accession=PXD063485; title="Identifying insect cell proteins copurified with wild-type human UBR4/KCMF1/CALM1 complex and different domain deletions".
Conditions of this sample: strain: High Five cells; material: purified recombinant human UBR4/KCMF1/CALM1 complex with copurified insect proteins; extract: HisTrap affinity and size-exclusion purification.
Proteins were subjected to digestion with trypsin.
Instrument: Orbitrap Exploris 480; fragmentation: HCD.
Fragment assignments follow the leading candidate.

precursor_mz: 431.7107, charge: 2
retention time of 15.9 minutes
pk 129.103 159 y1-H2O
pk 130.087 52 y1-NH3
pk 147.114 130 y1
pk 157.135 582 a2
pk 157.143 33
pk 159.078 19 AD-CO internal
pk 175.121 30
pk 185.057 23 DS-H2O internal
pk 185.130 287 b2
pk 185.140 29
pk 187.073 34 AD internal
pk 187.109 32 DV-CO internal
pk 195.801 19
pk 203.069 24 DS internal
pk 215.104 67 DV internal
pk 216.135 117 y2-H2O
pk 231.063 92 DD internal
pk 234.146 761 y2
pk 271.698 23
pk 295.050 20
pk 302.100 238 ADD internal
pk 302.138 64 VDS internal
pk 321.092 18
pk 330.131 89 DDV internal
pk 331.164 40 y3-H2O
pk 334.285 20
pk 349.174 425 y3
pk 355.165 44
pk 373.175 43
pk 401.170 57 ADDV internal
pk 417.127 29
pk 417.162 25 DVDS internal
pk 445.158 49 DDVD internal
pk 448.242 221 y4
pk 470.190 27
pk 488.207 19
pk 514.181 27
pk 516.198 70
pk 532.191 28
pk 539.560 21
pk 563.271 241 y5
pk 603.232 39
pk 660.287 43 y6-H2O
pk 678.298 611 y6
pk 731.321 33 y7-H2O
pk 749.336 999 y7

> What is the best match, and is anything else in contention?
1) IADDVDSK [confident, 99%]

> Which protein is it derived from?
Vesicle-fusing ATPase (LOC113502529, A0A7E5WHV4), residues 420 to 427.

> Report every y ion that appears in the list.
y1, y2, y3, y4, y5, y6 and y7.

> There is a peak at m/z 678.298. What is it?
The ion y6 gives the peak at m/z 678.298; it corresponds to the last 6 residues (DDVDSK), charge 1+.